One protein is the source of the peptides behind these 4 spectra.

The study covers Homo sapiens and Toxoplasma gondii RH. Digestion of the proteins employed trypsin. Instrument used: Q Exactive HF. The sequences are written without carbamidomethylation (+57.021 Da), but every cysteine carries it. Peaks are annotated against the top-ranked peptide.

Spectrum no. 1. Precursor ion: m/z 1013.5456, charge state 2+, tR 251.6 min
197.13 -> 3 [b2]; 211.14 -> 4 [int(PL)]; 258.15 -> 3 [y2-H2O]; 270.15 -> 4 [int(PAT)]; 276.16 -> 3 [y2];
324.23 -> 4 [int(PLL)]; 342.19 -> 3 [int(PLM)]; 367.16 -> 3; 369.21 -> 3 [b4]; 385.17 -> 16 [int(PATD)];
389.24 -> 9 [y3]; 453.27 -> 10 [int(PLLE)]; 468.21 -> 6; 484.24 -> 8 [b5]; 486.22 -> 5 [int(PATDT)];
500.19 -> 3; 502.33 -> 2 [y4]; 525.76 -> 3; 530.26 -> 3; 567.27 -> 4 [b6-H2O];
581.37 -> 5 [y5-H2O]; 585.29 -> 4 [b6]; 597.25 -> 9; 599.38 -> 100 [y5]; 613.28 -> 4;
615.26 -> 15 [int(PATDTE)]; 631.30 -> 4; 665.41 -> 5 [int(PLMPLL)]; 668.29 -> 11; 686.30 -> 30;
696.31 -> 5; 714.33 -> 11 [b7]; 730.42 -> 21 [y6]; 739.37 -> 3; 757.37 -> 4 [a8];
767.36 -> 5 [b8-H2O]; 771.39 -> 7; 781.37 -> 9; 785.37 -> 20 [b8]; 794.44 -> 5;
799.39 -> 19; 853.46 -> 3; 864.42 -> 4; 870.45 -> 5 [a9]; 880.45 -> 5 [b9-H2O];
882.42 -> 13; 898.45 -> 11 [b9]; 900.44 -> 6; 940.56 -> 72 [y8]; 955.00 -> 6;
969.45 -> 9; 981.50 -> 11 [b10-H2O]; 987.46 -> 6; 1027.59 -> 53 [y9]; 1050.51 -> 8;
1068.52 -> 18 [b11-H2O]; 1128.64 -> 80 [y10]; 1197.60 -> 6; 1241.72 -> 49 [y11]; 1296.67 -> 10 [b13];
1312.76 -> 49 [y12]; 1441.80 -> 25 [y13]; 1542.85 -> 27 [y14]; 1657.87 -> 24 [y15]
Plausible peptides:
  VPATDTEALTSPLMPLLEK, 99%

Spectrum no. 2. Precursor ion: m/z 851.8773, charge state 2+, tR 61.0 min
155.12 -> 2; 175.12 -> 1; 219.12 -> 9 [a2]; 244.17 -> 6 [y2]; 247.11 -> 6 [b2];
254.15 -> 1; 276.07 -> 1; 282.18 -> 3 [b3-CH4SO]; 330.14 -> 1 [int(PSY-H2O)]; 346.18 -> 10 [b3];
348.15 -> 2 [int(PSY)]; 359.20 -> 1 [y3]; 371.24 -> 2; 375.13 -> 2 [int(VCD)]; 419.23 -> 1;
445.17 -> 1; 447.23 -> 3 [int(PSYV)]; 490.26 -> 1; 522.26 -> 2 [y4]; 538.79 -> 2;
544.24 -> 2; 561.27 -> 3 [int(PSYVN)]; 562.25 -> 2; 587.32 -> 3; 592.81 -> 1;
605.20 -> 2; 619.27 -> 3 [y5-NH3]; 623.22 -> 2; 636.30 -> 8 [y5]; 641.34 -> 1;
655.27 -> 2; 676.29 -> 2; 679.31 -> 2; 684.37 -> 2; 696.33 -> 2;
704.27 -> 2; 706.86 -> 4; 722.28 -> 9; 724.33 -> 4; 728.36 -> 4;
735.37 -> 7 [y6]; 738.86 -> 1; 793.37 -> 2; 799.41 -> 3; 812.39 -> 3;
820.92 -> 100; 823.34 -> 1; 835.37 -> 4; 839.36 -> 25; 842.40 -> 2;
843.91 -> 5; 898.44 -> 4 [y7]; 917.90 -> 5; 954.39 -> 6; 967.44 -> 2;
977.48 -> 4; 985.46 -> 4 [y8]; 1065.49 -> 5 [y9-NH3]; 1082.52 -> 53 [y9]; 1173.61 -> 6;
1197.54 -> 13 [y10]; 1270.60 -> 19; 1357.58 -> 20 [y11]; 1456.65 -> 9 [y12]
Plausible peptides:
  M[Oxidation]VVCDPSYVNYDPK, 99%

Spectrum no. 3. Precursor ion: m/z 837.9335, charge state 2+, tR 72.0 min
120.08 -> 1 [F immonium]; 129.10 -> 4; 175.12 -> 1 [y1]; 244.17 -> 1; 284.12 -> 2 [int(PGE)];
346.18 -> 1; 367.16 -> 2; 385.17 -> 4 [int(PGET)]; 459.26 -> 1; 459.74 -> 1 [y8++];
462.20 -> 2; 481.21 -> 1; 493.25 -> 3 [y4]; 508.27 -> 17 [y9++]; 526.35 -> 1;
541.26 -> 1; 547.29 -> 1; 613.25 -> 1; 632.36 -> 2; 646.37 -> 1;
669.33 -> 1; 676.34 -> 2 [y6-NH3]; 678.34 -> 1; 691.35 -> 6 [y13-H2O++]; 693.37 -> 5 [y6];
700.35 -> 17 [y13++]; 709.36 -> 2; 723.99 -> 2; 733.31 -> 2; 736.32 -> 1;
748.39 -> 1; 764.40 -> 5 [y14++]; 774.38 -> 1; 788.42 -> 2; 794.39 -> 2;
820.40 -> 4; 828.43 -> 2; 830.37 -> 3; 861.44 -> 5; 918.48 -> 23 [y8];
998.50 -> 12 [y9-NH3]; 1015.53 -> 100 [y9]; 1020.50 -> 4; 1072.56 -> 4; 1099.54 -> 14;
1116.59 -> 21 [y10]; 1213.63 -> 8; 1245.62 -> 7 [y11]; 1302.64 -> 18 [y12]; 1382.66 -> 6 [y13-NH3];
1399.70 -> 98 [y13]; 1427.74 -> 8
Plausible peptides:
  FKPGETPPQSLGFNR, 99%

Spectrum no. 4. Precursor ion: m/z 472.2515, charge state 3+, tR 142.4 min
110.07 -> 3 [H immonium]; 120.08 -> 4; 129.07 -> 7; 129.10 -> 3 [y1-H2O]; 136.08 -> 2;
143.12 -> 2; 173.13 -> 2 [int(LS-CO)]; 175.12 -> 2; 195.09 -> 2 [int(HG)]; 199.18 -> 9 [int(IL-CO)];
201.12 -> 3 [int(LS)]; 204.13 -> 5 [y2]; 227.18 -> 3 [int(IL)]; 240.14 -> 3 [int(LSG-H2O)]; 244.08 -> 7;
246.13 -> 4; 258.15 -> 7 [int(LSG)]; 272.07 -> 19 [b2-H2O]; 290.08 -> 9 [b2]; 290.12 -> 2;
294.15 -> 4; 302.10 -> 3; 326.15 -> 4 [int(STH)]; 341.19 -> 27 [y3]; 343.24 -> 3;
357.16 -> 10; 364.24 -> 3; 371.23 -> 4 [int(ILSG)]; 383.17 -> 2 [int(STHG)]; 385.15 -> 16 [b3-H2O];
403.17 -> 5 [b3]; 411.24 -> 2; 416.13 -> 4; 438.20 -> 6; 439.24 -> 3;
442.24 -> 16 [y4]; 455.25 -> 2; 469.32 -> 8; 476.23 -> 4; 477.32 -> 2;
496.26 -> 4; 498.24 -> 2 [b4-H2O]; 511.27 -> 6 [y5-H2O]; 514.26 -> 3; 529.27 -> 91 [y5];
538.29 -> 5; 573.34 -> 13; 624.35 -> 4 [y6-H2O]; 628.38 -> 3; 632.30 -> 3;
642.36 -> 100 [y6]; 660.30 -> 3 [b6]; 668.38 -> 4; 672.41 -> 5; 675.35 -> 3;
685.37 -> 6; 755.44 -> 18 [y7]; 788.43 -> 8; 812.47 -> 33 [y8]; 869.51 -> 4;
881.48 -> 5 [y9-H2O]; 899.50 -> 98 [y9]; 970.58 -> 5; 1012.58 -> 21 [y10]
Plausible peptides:
  ECILSGLLSTHGK, 99%

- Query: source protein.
  Rab GDP dissociation inhibitor (BN1205_047060, B9PUM5, Toxoplasma gondii).

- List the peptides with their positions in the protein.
  ECILSGLLSTHGK (16-28), FKPGETPPQSLGFNR (55-69), VPATDTEALTSPLMPLLEK (127-145), MVVCDPSYVNYDPK (289-302).

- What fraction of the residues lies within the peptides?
  Sequence coverage: 61/456 residues, 13%.